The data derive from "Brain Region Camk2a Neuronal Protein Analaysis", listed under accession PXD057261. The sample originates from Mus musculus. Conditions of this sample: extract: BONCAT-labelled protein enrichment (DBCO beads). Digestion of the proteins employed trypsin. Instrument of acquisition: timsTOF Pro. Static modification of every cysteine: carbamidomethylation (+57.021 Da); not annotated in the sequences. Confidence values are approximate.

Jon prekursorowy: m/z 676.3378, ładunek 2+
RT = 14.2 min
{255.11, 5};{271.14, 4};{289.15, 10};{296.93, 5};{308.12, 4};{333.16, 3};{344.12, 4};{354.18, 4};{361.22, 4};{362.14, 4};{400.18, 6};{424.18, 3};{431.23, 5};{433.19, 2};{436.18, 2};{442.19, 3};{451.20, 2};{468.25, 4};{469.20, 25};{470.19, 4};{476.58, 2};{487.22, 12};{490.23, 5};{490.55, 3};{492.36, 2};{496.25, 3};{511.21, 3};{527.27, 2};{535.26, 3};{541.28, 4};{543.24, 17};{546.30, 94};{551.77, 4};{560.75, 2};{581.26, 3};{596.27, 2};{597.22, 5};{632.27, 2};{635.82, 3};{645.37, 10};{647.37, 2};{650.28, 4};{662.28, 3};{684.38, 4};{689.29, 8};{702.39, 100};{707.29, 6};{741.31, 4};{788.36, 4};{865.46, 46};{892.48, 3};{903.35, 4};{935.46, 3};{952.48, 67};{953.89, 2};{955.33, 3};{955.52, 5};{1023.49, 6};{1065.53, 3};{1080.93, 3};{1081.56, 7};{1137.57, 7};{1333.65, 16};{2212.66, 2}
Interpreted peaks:
308.12 SYG internal
361.22 y3
400.18 b4
469.20 b5-18
470.19 b5-17
487.22 b5
546.30 y5
632.27 b6-18
645.37 y6
650.28 b6
684.38 y7-18
689.29 b7-18
702.39 y7
707.29 b7
788.36 b8-18
865.46 y8
935.46 y9-17
952.48 y9
1137.57 y11
Best match: [Formyl]-SVGQSYGVGQSVR 0.85
PTMs: formylation on the N-terminus | Theoretical neutral mass: 1350.6528 Da | Precursor error: +6.1 ppm | Share of listed intensity explained: 69% | Bonds covered: 7 of 12 | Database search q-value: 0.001 | Source protein: Activity-dependent neuroprotector homeobox protein (Adnp, Q9Z103) | Precursor neutral mass: 1350.661 Da | Stretches of unproven order: S1-V2, G3-Q4, G9-Q10, S11-R13